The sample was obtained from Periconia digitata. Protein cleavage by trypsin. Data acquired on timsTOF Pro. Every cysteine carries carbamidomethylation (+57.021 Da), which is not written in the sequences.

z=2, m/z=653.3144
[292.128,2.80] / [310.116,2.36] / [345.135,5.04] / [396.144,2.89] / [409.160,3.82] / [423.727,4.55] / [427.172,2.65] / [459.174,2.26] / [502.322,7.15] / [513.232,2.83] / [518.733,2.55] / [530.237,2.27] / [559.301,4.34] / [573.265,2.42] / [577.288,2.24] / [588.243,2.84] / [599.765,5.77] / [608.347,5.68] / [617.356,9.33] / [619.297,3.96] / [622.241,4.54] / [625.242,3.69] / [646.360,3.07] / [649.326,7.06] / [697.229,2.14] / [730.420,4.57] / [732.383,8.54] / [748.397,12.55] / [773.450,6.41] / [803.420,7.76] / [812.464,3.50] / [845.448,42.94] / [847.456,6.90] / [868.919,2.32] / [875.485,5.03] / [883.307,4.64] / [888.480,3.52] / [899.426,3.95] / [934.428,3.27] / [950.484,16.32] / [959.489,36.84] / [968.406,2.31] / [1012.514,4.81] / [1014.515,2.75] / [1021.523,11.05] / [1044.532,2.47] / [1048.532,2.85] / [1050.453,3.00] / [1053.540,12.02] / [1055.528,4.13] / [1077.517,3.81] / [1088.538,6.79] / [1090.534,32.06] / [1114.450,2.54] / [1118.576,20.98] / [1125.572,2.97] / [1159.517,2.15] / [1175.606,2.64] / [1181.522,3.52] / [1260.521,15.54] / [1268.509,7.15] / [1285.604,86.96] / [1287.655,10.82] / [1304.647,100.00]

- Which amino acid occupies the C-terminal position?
  K = lysine.

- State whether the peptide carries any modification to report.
  No, none to report.

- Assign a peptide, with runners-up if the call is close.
  SQMDNLDEIIK
How sure: 0.95
Other candidates: n/a

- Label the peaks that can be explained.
  959.489 y8, 1090.534 y9, 617.356 y5, 502.322 y4, 730.420 y6, 1159.517 b10
Further peaks fit a co-eluting peptide: WPAFAIQQTDK (2+), giving 619.297 y5, 732.383 y6, 803.420 y7, 950.484 y8, 1021.523 y9, 1118.576 y10